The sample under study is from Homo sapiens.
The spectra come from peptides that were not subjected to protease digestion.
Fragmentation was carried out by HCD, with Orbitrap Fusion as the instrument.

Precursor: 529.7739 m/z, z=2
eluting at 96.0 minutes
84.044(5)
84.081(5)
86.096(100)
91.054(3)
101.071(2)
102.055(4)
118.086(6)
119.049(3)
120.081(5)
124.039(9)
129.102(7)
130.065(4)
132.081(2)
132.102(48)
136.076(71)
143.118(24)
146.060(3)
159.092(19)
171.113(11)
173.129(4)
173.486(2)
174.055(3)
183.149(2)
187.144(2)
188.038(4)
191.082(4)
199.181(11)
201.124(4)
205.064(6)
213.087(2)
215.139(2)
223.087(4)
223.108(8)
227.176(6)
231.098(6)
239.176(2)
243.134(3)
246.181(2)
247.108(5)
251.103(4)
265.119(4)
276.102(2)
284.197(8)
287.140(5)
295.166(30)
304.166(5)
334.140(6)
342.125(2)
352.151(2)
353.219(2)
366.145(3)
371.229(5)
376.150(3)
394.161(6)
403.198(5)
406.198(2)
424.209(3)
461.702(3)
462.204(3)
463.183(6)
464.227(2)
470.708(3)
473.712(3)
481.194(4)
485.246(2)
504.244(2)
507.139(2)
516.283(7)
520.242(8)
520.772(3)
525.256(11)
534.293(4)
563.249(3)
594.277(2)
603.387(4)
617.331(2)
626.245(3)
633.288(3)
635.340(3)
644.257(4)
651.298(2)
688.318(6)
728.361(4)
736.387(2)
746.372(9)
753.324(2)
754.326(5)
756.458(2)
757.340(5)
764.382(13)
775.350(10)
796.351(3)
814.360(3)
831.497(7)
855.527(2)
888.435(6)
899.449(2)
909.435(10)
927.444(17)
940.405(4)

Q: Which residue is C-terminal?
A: L/I, that is, leucine or isoleucine.

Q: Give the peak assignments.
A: 84.044 is imm(E-H2O), 86.096 is imm(L/I), 102.055 is imm(E), 132.102 is y(1), 136.076 is imm(Y), 143.118 is a(2), 171.113 is b(2), 173.129 is int. IS-CO, 199.181 is int. LI-CO, 201.124 is int. IS, 213.087 is int. TE-H2O, 223.108 is int. SY-CO, 227.176 is int. LI, 231.098 is int. TE, 247.108 is int. YT-H2O, 251.103 is int. SY, 265.119 is int. YT, 284.197 is b(3), 295.166 is y(2), 334.140 is int. SYT-H2O, 352.151 is int. SYT, 353.219 is b(4)-H2O, 371.229 is b(4), 376.150 is int. YTE-H2O, 394.161 is int. YTE, 406.198 is y(3)-H2O, 424.209 is y(3), 481.194 is int. SYTE, 516.283 is b(5)-H2O, 520.772 is precursor-H2O++, 525.256 is y(4), 534.293 is b(5), 617.331 is b(6)-H2O, 635.340 is b(6), 688.318 is y(5), 736.387 is a(7), 746.372 is b(7)-H2O, 757.340 is y(6)-H2O, 764.382 is b(7), 775.350 is y(6), 888.435 is y(7), 899.449 is a(8), 909.435 is b(8)-H2O, 927.444 is b(8)

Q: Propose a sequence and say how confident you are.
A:
1. GLISYTEYL	very strong

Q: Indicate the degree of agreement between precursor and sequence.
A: That is an error of +0.1 ppm, since the calculated m/z is 529.7739.

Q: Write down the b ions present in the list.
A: b2, b3, b4, b5, b6, b7 and b8.